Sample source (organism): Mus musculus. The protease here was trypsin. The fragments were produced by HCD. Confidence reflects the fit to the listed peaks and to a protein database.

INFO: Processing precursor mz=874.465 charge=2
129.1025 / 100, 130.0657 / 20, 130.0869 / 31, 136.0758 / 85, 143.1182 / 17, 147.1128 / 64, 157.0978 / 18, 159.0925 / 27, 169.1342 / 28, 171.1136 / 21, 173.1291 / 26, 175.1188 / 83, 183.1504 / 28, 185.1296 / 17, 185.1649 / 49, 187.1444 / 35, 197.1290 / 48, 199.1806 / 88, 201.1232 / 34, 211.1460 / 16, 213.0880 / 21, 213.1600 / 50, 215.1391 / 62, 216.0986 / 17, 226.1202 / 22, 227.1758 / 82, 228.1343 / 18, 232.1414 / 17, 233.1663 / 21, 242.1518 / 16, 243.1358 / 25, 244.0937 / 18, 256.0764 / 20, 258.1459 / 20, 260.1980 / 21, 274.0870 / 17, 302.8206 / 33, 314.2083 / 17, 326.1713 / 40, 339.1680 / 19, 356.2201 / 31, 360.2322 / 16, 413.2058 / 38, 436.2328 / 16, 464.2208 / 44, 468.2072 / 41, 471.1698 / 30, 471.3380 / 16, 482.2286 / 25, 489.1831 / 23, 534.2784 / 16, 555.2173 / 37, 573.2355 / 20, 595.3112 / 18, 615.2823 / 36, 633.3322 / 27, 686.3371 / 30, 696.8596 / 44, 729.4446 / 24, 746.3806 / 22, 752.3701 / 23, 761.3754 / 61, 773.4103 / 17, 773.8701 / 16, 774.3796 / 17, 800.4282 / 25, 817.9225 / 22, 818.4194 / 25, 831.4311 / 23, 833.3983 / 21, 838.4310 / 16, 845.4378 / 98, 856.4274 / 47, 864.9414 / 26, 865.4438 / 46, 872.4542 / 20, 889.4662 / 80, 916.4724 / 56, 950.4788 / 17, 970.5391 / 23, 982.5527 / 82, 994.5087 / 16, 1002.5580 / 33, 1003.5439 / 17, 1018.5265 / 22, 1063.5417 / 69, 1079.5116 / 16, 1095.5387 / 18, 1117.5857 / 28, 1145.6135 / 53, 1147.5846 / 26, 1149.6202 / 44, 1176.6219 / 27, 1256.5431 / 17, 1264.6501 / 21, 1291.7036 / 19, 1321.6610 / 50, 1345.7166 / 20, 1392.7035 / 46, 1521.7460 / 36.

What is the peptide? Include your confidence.
#1 LLEAGDFIC[+57.0215]QALNRK	0.99

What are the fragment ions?
129.1025 = y1-H2O, 199.1806 = a2, 227.1758 = b2, 889.4662 = y7, 147.1128 = y1, 761.3754 = y13++, 1321.6610 = y11, 865.4438 = p-H2O++, 1392.7035 = y12, 1149.6202 = y9, 696.8596 = y12++, 1521.7460 = y13, 1002.5580 = y8, 356.2201 = b3, 130.0869 = y1-NH3, 818.4194 = y14++ iso1, 729.4446 = y6, 752.3701 = y13-H2O++, 817.9225 = y14++, 746.3806 = b7, 1264.6501 = y10, 872.4542 = y7-NH3, 244.0937 = int AGD

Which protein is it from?
Hydroxymethylglutaryl-CoA lyase, mitochondrial (Hmgcl, P38060), residues 299 to 313.